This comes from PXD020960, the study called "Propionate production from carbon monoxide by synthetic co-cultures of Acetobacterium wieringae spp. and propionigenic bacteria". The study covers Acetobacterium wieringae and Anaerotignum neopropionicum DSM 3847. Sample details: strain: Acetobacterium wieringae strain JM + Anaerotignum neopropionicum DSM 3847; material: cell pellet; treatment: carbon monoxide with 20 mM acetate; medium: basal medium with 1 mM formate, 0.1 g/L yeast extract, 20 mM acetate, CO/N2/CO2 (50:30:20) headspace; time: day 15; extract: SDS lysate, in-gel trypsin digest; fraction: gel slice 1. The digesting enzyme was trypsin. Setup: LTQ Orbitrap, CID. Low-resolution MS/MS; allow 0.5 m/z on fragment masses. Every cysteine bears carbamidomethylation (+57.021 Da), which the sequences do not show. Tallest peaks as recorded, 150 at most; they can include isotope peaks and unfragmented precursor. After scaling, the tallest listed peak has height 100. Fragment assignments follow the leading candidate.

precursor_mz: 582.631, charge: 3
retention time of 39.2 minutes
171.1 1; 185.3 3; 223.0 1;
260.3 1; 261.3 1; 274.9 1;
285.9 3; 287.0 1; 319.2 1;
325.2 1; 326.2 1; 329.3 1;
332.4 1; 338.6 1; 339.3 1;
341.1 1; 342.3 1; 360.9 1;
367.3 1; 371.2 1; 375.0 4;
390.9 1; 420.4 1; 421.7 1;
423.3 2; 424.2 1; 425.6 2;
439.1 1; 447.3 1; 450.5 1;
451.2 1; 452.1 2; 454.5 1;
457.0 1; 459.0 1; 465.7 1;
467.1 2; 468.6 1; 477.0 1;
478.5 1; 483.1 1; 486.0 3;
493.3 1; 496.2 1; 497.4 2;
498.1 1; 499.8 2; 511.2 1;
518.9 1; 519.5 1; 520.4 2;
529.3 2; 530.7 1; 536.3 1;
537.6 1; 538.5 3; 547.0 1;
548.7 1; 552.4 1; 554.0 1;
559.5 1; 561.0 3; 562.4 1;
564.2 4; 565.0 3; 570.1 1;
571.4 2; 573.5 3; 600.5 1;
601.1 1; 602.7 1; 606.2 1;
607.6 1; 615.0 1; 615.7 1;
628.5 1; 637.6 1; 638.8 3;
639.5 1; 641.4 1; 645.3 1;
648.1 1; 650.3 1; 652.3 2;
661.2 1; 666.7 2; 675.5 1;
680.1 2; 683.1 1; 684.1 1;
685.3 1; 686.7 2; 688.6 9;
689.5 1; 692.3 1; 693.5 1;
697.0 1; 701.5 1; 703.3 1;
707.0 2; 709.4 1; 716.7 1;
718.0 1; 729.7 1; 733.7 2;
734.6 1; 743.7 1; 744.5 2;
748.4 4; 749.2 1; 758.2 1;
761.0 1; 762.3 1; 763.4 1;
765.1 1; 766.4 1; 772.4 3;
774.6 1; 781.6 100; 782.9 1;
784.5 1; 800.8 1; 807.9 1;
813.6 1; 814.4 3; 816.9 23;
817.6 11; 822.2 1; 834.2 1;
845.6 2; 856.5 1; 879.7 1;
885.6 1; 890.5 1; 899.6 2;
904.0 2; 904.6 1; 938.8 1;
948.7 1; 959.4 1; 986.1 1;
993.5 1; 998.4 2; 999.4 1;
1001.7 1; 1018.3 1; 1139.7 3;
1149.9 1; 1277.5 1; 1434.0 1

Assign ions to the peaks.
185.3 → b2
375.0 → y6^2
423.3 → y3
424.2 → y3 M+1
499.8 → b9^2
538.5 → y4
638.8 → y10^2
688.6 → y11^2
748.4 → y6
772.4 → y13-H2O^2
781.6 → y13^2
816.9 → y14^2
998.4 → b9
999.4 → b9 M+1
1139.7 → y9

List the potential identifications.
IAGEVHDFEPLDYIK [0.99]